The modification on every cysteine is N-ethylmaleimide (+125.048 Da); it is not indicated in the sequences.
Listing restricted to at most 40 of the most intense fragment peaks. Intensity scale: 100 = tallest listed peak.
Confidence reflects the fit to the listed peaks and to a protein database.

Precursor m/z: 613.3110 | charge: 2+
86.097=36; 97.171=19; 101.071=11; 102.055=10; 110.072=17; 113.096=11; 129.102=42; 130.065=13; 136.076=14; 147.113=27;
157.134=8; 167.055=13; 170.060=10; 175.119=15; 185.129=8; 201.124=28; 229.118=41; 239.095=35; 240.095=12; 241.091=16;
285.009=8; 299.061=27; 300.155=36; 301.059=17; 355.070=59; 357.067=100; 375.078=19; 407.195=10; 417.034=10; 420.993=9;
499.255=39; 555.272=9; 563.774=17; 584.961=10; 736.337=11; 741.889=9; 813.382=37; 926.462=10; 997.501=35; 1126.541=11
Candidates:
1) VEAIYKDMEK (0.99)
Molecular formula: C54H88N12O18S
Calculated monoisotopic mass: 1224.6060 Da
Share of listed intensity explained: 47%
Bonds covered: 6 of 9
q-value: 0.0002
Protein match: Drosophila dodeca-satellite protein 1 (Dp1, Q9U982)
Species: Drosophila melanogaster
Precursor neutral mass: 1224.607 Da
Order not shown by the fragments: Y5-D7, M8-E9
Peak identities: 86.097 -> imm. L/I, 102.055 -> imm. E, 129.102 -> y1-18, 136.076 -> imm. Y, 147.113 -> y1, 157.134 -> int AI-28, 185.129 -> int AI, 201.124 -> a2, 229.118 -> b2, 300.155 -> b3, 407.195 -> y3, 499.255 -> y8^2+, 563.774 -> y9^2+, 813.382 -> y6, 926.462 -> y7, 997.501 -> y8, 1126.541 -> y9

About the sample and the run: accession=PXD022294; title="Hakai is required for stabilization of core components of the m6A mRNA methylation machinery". Species of origin: Drosophila melanogaster. Sample conditions: strain: S2R+; material: cells; genotype: control knockdown (lacZ dsRNA). Cleaved with trypsin. Spectra from Q Exactive Plus, fragmentation method HCD.